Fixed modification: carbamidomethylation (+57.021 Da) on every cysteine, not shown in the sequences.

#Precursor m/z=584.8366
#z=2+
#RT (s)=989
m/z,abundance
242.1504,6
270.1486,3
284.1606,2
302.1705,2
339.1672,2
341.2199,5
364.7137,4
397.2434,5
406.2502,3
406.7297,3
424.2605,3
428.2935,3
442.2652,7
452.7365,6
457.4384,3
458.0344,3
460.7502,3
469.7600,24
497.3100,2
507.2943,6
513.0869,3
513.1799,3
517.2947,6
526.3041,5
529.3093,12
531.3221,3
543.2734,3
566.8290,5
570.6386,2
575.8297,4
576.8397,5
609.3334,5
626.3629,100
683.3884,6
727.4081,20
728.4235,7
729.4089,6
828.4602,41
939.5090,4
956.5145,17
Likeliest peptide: VLQTTPGSPIR [confident]
PTMs: none
Chemical formula: C51H89N15O16
Error: -2.2 ppm
Share of listed intensity explained: 72%
Bonds covered: 5 of 10
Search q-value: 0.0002
Observed mass: 1167.659 Da
Fragment assignments: internal LQ 242.1504, internal PGSP 339.1672, b3 341.2199, b4-H2O 424.2605, b4 442.2652, y9-H2O²⁺ 469.7600, y10-H2O²⁺ 526.3041, y5 529.3093, precursor-H2O²⁺ 575.8297, y6-NH3 609.3334, y6 626.3629, y7 727.4081, y8 828.4602, y9 956.5145

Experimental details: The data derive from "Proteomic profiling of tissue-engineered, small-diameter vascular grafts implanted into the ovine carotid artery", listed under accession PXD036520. Source species: Ovis aries. The peptides result from digestion with trypsin. The experiment used timsTOF Pro as its mass spectrometer.